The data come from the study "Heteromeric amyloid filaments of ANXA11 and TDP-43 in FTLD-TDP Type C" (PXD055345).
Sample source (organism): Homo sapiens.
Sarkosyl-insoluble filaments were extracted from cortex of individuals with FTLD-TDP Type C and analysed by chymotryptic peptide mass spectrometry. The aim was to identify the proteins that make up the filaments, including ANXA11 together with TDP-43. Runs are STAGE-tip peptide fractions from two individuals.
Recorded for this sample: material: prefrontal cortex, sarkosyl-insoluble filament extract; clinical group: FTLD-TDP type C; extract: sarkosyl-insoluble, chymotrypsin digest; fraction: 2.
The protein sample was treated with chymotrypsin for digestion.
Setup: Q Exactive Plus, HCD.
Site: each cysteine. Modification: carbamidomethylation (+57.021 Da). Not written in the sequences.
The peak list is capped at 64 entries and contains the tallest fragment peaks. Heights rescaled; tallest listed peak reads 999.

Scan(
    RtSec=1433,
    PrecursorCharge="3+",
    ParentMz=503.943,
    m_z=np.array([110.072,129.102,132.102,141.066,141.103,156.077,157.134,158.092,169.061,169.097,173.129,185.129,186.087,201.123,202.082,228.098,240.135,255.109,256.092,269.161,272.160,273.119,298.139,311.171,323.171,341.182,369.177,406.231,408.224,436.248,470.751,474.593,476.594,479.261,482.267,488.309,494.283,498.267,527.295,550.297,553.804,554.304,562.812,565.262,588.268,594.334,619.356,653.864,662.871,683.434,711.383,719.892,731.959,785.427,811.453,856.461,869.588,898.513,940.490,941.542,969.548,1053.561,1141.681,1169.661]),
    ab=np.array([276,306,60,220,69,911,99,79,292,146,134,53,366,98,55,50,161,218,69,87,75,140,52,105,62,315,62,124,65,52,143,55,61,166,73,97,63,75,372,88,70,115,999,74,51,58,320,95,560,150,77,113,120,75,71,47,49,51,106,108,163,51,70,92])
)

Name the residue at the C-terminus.
Residue: histidine (H).

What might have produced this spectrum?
{"ANSLAIEGRKSNIH": "99%"}

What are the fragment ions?
y1	156.077
y2	269.161
y7	811.453
y7^2	406.231
y8	940.490
y8^2	470.751
y9^2	527.295
y10^2	562.812
y11^2	619.356
y12^2	662.871
y13^2	719.892
b2	186.087
b3	273.119
y10-H2O^2	553.804
y10-NH3^2	554.304
y12-H2O^2	653.864
y13-NH3^2	711.383
b2-NH3	169.061
b3-H2O	255.109
b3-NH3	256.092
b4-NH3	369.177
a2	158.092
p-NH3^3	498.267
internal LA-CO	157.134
internal SL-CO	173.129
internal LA	185.129
internal SL	201.123
internal NS	202.082
internal SLA	272.160
immonium H	110.072

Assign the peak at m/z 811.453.
m/z 811.453, ion y7, the last 7 residues (GRKSNIH), charge 1+.

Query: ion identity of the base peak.
m/z 562.812 is y10^2: the last 10 residues (AIEGRKSNIH), charge 2+.

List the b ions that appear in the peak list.
b2 and b3.